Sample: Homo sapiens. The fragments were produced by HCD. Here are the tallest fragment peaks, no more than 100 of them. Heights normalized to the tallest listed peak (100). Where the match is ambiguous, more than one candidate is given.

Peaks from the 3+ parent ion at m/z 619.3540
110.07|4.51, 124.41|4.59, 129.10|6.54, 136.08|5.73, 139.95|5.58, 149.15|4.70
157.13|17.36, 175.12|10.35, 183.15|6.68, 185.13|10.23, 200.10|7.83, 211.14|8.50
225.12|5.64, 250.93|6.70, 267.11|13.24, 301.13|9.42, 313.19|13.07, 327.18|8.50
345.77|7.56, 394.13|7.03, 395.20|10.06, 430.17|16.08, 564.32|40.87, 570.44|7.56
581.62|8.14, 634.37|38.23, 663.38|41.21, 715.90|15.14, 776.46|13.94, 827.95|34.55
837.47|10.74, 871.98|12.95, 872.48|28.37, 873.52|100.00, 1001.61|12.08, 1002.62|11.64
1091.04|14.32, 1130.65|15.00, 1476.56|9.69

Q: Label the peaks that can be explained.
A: y(1) at 175.12, y(4) at 564.32, y(5) at 663.38, y(6) at 776.46, y(7) at 873.52, y(8) at 1001.61, y(9) at 1130.65, y(10)(2+) at 634.37, y(11)(2+) at 715.90, y(14)(2+) at 871.98, b(2) at 185.13, b(3) at 313.19, y(13)-NH3(2+) at 827.95, a(2) at 157.13, int PL-CO at 183.15, int AQ at 200.10, int PL at 211.14, int HE at 267.11, int YH at 301.13, int HEK at 395.20, int YHE at 430.17, H immonium at 110.07, Y immonium at 136.08

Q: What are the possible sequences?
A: LAQLYHEKPLVFLER (near certain)

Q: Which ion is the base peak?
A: m/z 873.52 represents y(7), namely the last 7 residues (PLVFLER), charge 1+.

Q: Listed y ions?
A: y1, y4, y5, y6, y7, y8, y9, y10, y11 and y14.

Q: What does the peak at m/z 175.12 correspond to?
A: m/z: 175.12 | Ion: y(1) | Description: the last residue (R), charge 1+

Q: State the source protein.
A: Coiled-coil domain-containing protein 97 (CCDC97, Q96F63), residues 96 to 110.